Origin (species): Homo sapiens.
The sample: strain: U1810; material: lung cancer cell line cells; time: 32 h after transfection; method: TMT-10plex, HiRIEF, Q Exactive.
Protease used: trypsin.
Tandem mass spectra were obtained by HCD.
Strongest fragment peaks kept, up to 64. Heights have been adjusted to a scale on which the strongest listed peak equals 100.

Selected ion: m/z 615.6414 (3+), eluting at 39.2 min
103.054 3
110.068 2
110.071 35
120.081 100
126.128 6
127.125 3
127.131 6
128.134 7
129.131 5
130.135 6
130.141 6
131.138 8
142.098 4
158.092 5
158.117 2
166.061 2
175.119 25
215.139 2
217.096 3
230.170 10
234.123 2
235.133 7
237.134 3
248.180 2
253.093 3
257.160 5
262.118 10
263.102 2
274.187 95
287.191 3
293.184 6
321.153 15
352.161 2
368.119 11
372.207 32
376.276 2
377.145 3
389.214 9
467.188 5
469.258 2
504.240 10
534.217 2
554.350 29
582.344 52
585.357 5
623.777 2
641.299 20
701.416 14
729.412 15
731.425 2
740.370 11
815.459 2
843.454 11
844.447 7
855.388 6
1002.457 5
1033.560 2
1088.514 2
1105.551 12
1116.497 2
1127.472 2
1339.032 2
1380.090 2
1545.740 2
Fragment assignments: {"immonium F": 120.08, "y2": 274.19, "immonium H": 110.07, "y1": 175.12, "y5": 641.30, "y5++": 321.15, "y6": 740.37, "int HDD": 368.12, "y4": 504.24, "int FN": 262.12, "y3": 389.21, "y7": 855.39, "int DVHD": 467.19, "y8": 1002.46, "y1-NH3": 158.09, "y2-NH3": 257.16, "int HD": 253.09, "int NFD": 377.15, "int VH": 237.13, "y9": 1116.50, "int FD": 263.10, "int FN-CO": 234.12, "y10-NH3++": 623.78, "int DVH": 352.16}
Peptide candidates:
1. [Acetyl]-GKSGPLFNFDVHDDVR | 0.99
Formula: C82H121N23O26; Matched intensity: 57%; Backbone bonds with an ion: 9 of 15; Protein: Protein FAM50A (FAM50A, Q14320); Neutral mass: 1843.902 Da